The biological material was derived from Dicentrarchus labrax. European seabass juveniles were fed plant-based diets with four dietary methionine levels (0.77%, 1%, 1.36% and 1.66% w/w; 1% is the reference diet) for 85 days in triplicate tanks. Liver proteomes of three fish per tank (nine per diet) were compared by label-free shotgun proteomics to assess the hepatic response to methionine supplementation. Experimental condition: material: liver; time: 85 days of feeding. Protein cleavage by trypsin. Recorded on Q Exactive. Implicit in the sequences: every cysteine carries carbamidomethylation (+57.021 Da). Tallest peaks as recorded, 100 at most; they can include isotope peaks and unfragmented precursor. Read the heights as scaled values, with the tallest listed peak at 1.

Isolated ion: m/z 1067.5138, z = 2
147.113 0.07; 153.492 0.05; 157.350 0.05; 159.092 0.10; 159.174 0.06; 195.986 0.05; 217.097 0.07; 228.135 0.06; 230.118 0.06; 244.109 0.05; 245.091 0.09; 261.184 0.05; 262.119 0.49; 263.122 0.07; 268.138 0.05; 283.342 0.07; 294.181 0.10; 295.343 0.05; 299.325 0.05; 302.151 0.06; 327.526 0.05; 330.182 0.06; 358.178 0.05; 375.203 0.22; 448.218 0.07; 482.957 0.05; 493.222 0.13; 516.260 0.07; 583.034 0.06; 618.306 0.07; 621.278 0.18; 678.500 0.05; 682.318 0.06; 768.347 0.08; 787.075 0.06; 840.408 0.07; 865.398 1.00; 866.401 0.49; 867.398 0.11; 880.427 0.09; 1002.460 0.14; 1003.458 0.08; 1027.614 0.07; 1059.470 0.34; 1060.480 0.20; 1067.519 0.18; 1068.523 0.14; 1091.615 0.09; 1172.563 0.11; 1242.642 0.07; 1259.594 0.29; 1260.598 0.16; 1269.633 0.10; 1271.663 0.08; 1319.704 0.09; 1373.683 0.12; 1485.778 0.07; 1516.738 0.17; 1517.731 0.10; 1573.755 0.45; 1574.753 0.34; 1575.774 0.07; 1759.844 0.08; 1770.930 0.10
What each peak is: 159.092 imm. W | 228.135 int. NL | 244.109 b2-H2O | 245.091 b2-NH3 | 262.119 b2 | 263.122 b2 13C | 302.151 int. PFG | 358.178 b3-NH3 | 375.203 b3 | 493.222 y4 | 618.306 b5 | 621.278 y6 | 768.347 y7 | 865.398 y8 | 866.401 y8 13C | 867.398 y8 13C2 | 880.427 y17++ | 1002.460 y9 | 1003.458 y9 13C | 1059.470 y10 | 1060.480 y10 13C | 1067.519 precursor++ | 1172.563 y11 | 1259.594 y12 | 1260.598 y12 13C | 1269.633 b12 | 1516.738 y15 | 1517.731 y15 13C | 1573.755 y16 | 1574.753 y16 13C | 1759.844 y17
Shortlist: {"FNLWGGSLSLGHPFGATGCR": "secure, 99%"}
Elemental formula: C96H140N28O26S
Monoisotopic mass: 2133.0214 Da
Precursor error: -3.9 ppm
Bonds covered: 12 of 19
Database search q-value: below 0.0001
Species: Dicentrarchus labrax
Residues whose order the peaks leave open: F1-N2, G6-L8, G15-A16, T17-R20